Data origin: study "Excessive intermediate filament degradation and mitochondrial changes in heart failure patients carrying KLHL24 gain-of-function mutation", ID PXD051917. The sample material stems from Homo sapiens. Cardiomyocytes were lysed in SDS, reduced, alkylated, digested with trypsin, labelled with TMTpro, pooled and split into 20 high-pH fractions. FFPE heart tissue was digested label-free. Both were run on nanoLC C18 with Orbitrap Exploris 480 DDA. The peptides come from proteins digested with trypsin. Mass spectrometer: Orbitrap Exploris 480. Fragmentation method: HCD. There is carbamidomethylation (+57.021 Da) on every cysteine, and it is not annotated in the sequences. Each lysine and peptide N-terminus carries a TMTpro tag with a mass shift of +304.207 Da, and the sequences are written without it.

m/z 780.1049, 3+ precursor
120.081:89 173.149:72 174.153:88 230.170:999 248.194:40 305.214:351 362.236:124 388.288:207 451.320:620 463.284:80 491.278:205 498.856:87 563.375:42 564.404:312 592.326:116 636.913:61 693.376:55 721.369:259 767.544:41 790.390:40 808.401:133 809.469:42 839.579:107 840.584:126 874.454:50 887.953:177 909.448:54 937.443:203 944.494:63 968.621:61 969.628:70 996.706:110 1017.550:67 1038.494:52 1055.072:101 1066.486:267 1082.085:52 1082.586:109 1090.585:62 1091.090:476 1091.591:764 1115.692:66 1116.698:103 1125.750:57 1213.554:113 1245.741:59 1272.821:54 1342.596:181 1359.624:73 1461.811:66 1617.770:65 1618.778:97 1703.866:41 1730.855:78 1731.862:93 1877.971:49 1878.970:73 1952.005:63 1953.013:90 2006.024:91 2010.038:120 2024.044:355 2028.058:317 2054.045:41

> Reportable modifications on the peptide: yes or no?
No reportable modification.

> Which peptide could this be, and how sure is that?
1. GETESEEFEKLK - high, 99%

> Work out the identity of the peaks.
451.32	y1
305.21	intact tag
564.40	y2
1066.49	b7
721.37	b4
491.28	b2
937.44	b6
1342.60	b9
887.95	b10^2+
808.40	b5
362.24	b1
592.33	b3
1213.55	b8
996.71	y3
120.08	F immonium
498.86	y3^2+
463.28	a2
944.49	b11^2+
636.91	y5^2+
1125.75	y4
693.38	a4
909.45	a6
1272.82	y5
1038.49	a7
563.38	y4^2+
809.47	y8^2+
790.39	b5-18

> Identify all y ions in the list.
y1, y2, y3, y4, y5 and y8.

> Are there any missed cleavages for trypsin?
Yes, 1; the enzyme did not cut after K10.

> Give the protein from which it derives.
Caldesmon (CALD1, Q05682), residues 544 to 555.

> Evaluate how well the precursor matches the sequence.
Theory gives m/z 780.1035; the error is then +1.8 ppm.